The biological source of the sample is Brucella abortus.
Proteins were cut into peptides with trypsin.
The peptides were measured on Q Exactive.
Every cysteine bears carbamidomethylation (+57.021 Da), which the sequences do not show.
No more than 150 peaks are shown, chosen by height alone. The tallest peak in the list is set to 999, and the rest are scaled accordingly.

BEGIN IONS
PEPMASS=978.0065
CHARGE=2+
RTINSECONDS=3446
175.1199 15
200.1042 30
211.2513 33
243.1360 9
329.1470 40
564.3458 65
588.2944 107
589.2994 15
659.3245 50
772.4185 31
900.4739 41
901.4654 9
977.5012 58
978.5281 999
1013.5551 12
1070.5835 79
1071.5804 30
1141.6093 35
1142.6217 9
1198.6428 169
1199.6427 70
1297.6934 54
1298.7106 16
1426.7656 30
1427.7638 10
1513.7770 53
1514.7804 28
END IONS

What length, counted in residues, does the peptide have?
The peptide has 19 residues.

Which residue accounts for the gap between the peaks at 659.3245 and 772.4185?
Gap of 113.0940 observed, consistent with residue mass 113.0841 for leucine or isoleucine (L/I).

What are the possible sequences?
AQELSEVGAGLQLAPNAMR [almost certain]

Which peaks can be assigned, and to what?
1198.6428: y12, 588.2944: y5, 1070.5835: y10, 1199.6427: y12+i, 1297.6934: y13, 1513.7770: y15, 659.3245: y6, 900.4739: y8, 329.1470: b3, 1141.6093: y11, 772.4185: y7, 200.1042: b2, 1071.5804: y10+i, 1426.7656: y14, 1514.7804: y15+i, 175.1199: y1, 589.2994: y5+i, 1013.5551: y9, 1427.7638: y14+i, 1142.6217: y11+i, 243.1360: internal EL

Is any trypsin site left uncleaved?
Zero missed sites.

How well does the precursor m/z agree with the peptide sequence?
Calculated m/z: 978.0044; error: +2.2 ppm.

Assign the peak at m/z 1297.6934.
The ion y13 accounts for m/z 1297.6934: the last 13 residues (VGAGLQLAPNAMR), charge 1+.